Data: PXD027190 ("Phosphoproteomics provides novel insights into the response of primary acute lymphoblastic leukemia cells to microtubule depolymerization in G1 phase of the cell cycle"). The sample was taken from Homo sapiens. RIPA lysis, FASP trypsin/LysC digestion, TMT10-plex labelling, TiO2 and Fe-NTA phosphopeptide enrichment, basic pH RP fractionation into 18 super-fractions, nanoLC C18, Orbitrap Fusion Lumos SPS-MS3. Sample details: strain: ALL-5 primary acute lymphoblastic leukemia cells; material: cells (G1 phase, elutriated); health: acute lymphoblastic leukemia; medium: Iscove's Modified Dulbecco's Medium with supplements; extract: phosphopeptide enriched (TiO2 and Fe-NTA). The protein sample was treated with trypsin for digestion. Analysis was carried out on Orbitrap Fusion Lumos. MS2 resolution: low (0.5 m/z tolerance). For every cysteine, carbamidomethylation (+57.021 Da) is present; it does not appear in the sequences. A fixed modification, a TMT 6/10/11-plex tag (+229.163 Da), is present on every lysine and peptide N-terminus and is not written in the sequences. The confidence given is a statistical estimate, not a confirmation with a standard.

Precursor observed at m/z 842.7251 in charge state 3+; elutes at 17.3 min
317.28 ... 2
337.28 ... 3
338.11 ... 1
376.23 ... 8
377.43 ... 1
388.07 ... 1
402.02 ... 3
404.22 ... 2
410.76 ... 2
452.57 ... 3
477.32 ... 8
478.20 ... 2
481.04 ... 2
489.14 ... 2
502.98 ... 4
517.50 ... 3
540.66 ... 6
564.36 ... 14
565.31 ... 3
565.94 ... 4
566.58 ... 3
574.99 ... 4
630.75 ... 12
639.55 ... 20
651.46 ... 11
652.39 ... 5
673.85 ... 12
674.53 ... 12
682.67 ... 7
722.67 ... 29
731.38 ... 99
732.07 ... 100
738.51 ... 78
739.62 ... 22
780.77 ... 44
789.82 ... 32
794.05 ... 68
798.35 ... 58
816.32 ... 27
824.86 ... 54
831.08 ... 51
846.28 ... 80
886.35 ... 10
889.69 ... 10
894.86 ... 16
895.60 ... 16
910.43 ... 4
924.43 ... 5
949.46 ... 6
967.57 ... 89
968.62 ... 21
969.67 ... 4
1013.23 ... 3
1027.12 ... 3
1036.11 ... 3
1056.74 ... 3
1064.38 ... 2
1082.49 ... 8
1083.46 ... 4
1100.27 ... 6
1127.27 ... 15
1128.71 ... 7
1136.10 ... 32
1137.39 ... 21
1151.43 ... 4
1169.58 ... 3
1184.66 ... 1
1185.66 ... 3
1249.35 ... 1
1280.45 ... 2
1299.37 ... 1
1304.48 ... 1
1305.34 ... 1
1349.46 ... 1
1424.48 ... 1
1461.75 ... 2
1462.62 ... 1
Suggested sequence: SSLRETTGS[Phospho]ESDGGDSSSTK
How sure: 0.60
Alternative assignments: SSLRETTGSES[Phospho]DGGDSSSTK (confidence 0.30); SSLRETT[Phospho]GSESDGGDSSSTK (confidence 0.05)
The fragments leave the site open.
Source protein: SH3 domain-containing kinase-binding protein 1 (SH3KBP1, Q96B97); Protein positions: 173-192; Taxon: Homo sapiens
Explained peaks (best match):
m/z 317.28: b1
m/z 337.28: b4++
m/z 402.02: b5++
m/z 452.57: b6++
m/z 477.32: y2
m/z 478.20: y2 iso1
m/z 502.98: b7++
m/z 517.50: b3
m/z 564.36: y3
m/z 565.31: y3 iso1
m/z 565.94: b9-H3PO4++
m/z 630.75: b10-H3PO4++
m/z 651.46: y4
m/z 652.39: y4 iso1
m/z 673.85: b11-H3PO4++
m/z 722.67: b11++
m/z 731.38: b12-H3PO4++
m/z 738.51: y5
m/z 739.62: y5 iso1
m/z 780.77: b12++
m/z 846.28: b15-H3PO4++
m/z 889.69: b16-H3PO4++
m/z 894.86: b15++
m/z 910.43: y7
m/z 949.46: y8-H2O
m/z 967.57: y8
m/z 968.62: y8 iso1
m/z 1013.23: y18-H3PO4++
m/z 1027.12: b19-H3PO4++
m/z 1056.74: y19-H3PO4++
m/z 1082.49: y9
m/z 1083.46: y9 iso1
m/z 1169.58: y10
m/z 1461.75: b12-H3PO4
m/z 1462.62: b12-H3PO4 iso1